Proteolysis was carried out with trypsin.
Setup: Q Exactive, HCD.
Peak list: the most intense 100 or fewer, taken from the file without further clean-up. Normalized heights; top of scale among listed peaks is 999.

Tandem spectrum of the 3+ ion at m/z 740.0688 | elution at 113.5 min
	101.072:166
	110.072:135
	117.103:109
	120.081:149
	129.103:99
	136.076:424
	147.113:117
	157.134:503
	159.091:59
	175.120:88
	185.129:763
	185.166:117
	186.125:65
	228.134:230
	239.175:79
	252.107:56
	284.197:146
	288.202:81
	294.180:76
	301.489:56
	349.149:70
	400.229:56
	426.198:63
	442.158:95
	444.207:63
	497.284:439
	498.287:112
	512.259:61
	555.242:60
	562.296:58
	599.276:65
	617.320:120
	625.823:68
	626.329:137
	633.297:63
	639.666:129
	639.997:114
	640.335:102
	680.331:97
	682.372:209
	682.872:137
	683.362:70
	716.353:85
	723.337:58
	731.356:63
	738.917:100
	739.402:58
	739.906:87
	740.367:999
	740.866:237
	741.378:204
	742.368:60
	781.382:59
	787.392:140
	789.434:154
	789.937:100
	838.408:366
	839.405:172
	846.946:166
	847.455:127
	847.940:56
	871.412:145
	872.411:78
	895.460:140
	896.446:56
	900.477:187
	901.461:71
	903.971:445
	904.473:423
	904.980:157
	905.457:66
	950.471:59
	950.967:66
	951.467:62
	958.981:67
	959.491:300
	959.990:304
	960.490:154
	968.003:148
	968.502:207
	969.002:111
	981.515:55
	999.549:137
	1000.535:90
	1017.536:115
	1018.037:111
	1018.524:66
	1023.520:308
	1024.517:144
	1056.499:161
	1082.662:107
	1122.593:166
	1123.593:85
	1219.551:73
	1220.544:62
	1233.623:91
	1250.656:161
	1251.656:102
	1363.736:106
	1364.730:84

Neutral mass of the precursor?
Mass (neutral) 2217.185 Da, computed as (m/z − 1.00728) × 3.

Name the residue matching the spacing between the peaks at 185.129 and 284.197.
Observed 99.068, residue mass 99.068, matched to valine (V).

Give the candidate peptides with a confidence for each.
1) ALVQNDTLLQVK(cam)GTGANGSFK	probable, 90%

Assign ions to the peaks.
101.072: immonium Q | 120.081: immonium F | 129.103: y1-H2O | 147.113: y1 | 157.134: a2 | 185.129: b2 | 228.134: internal-VQ | 284.197: b3 | 294.180: y2 | 444.207: internal-NDTL | 512.259: y10²⁺ | 617.320: y12-NH3²⁺ | 625.823: y12²⁺ | 680.331: y7 | 682.372: y13²⁺ | 682.872: y13²⁺ M+1 | 742.368: b7 | 781.382: y8 | 789.434: y15²⁺ | 789.937: y15²⁺ M+1 | 838.408: y9 | 839.405: y9 M+1 | 846.946: y16²⁺ | 895.460: y17-NH3²⁺ | 903.971: y17²⁺ | 904.473: y17²⁺ M+1 | 904.980: y17²⁺ M+2 | 958.981: y18-H2O²⁺ | 959.491: y18-NH3²⁺ | 959.990: y18-NH3²⁺ M+1 | 960.490: y18-NH3²⁺ M+2 | 968.003: y18²⁺ | 968.502: y18²⁺ M+1 | 969.002: y18²⁺ M+2 | 1017.536: y19²⁺ | 1018.037: y19²⁺ M+1 | 1023.520: y10 | 1024.517: y10 M+1 | 1122.593: y11 | 1123.593: y11 M+1 | 1233.623: y12-NH3 | 1250.656: y12 | 1251.656: y12 M+1 | 1363.736: y13 | 1364.730: y13 M+1

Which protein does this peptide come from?
Histone H1.10 (H1-10, Q92522, Homo sapiens), residues 95 to 115; the same sequence is also encoded elsewhere (other genes: 5).

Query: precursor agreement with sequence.
Referenced to the computed m/z of 740.0657, the error is +4.2 ppm.

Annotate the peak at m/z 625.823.
It is y12²⁺ at m/z 625.823: the last 12 residues (QVKGTGANGSFK), charge 2+.